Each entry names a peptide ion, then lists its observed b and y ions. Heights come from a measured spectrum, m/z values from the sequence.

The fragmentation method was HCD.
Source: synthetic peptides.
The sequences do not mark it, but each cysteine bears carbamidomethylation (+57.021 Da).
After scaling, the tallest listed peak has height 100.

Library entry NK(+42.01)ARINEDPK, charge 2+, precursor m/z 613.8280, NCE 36
mz:147.1128 int:12 y1
mz:244.1656 int:73 y2
mz:285.1557 int:5 b2
mz:356.1928 int:2 b3
mz:512.2939 int:2 b4
mz:739.4210 int:2 b6
mz:868.4636 int:5 b7
mz:942.5003 int:1 y8
mz:983.4905 int:100 b8

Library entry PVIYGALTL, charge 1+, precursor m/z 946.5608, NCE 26
mz:197.1284 int:19 b2
mz:233.1496 int:3 y2
mz:310.2125 int:37 b3
mz:346.2336 int:3 y3
mz:473.2758 int:27 b4
mz:530.2973 int:19 b5
mz:601.3344 int:100 b6
mz:637.3555 int:25 y6
mz:714.4185 int:85 b7
mz:750.4396 int:9 y7
mz:815.4662 int:51 b8

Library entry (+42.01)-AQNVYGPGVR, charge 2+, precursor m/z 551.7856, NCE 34
mz:175.1190 int:12 y1
mz:242.1135 int:34 b2
mz:331.2088 int:1 y3
mz:356.1565 int:38 b3
mz:428.2616 int:15 y4
mz:455.2249 int:14 b4
mz:485.2831 int:52 y5
mz:648.3464 int:100 y6
mz:747.4148 int:15 y7
mz:861.4577 int:22 y8

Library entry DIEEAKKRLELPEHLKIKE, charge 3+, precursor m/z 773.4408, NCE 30
mz:148.0604 int:9 y1
mz:229.1183 int:41 b2
mz:276.1554 int:100 y2
mz:358.1609 int:23 b3
mz:384.2423 int:5 y6++
mz:389.2395 int:32 y3
mz:485.7694 int:5 b8++
mz:487.2035 int:14 b4
mz:497.2900 int:23 y8++
mz:517.3344 int:18 y4
mz:553.8320 int:9 y9++
mz:606.8328 int:23 b10++
mz:630.4185 int:9 y5
mz:663.3748 int:41 b11++
mz:711.9012 int:5 b12++
mz:752.9459 int:9 y12++
mz:776.4225 int:18 b13++
mz:816.9934 int:14 y13++
mz:844.9520 int:41 b14++
mz:881.0409 int:18 y14++
mz:901.4940 int:55 b15++
mz:916.5594 int:32 y15++
mz:965.5414 int:55 b16++
mz:981.0807 int:32 y16++
mz:993.5728 int:23 y8
mz:1022.0835 int:32 b17++
mz:1045.6021 int:55 y17++
mz:1212.6583 int:9 b10
mz:1325.7423 int:9 b11

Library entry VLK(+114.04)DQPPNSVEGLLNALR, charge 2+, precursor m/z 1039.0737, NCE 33
mz:175.1190 int:4 y1
mz:213.1598 int:1 b2
mz:288.2030 int:2 y2
mz:359.2401 int:3 y3
mz:455.2976 int:16 b3
mz:473.2831 int:5 y4
mz:570.3246 int:5 b4
mz:586.3671 int:5 y5
mz:641.8593 int:3 y12++
mz:690.3857 int:42 y13++
mz:698.3832 int:13 b5
mz:699.4512 int:1 y6
mz:756.4727 int:13 y7
mz:795.4359 int:2 b6
mz:885.5153 int:12 y8
mz:932.9974 int:4 y16++
mz:984.5837 int:6 y9
mz:1071.6157 int:7 y10
mz:1093.5636 int:1 b9
mz:1185.6586 int:4 y11
mz:1282.7114 int:26 y12
mz:1379.7642 int:100 y13
mz:1491.7802 int:3 b13
mz:1507.8228 int:9 y14
mz:1622.8496 int:13 y15

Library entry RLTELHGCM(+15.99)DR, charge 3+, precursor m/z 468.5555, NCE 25
mz:175.1190 int:26 y1
mz:375.7165 int:63 b6++
mz:396.1498 int:47 y6++
mz:404.2272 int:16 b7++
mz:452.6918 int:84 y7++
mz:484.2426 int:11 b8++
mz:500.2827 int:89 b4
mz:597.2119 int:11 y4
mz:613.3668 int:95 b5
mz:615.2737 int:47 b10++
mz:624.2790 int:16 y10++
mz:654.2334 int:100 y5
mz:791.2923 int:11 y6

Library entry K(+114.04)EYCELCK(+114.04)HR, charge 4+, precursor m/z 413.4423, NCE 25
mz:175.1190 int:7 y1
mz:312.1779 int:8 y2
mz:357.6768 int:13 y4++
mz:372.1878 int:31 b2
mz:372.8394 int:13 y7+++
mz:414.2189 int:27 y5++
mz:427.1939 int:19 y8+++
mz:478.7402 int:43 y6++
mz:535.2511 int:11 b3
mz:554.3157 int:11 y3
mz:558.7555 int:100 y7++
mz:640.2872 int:38 y8++
mz:714.3464 int:16 y4
mz:827.4305 int:11 y5
mz:956.4731 int:5 y6

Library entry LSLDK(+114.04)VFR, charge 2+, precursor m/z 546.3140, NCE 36
mz:175.1190 int:22 y1
mz:201.1234 int:35 b2
mz:322.1874 int:28 y2
mz:332.2005 int:4 y4++
mz:389.7140 int:5 y5++
mz:421.2558 int:30 y3
mz:446.2560 int:9 y6++
mz:489.7720 int:4 y7++
mz:663.3937 int:51 y4
mz:778.4206 int:100 y5
mz:891.5047 int:74 y6
mz:978.5367 int:78 y7